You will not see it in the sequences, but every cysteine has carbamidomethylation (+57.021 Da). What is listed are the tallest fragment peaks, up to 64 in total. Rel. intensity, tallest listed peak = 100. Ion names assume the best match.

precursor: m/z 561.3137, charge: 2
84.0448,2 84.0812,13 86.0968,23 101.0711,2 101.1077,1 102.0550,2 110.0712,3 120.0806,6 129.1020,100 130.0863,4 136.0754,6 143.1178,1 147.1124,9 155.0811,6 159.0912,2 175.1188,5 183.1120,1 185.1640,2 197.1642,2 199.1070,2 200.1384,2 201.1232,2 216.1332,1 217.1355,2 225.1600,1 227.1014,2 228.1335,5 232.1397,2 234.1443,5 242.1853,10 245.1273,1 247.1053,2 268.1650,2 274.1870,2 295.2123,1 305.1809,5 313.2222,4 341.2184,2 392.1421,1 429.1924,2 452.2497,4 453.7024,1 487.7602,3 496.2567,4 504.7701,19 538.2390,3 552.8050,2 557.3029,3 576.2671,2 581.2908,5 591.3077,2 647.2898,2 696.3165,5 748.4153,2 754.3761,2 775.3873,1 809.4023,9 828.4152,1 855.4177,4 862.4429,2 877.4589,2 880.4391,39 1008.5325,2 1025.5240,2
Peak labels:
147.11: y1
234.14: y2
305.18: y3
452.25: y4
581.29: y5
696.32: y6
809.40: y7
880.44: y8
1008.53: y9
504.77: y9^2
242.19: b2
313.22: b3
129.10: y1-H2O
130.09: y1-NH3
216.13: y2-H2O
496.26: y9-NH3^2
225.16: b2-NH3
295.21: b3-H2O
200.14: int. KA
392.14: int. DEF
84.04: Imm-E-H2O
84.08: Imm-K-NH3
86.10: Imm-L/I
101.11: Imm-K
102.06: Imm-E
120.08: Imm-F
Best candidate: IKALDEFASK, 0.99
Modifications: none; Elemental formula: C51H84N12O16; Precursor mass error: +0.0 ppm; Cleavages seen: 9 of 9; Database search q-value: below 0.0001; Order not fixed by the main ion series: none

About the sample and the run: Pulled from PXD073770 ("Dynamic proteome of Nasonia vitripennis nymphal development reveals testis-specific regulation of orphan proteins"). The sample material stems from Nasonia vitripennis. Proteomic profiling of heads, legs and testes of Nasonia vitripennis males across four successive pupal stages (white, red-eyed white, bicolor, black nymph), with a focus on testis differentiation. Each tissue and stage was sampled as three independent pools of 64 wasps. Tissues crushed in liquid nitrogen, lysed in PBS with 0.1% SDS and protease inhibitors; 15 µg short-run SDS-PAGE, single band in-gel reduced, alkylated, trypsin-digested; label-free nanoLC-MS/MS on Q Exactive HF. Protease: trypsin. Measurements were performed with Q Exactive HF as the instrument.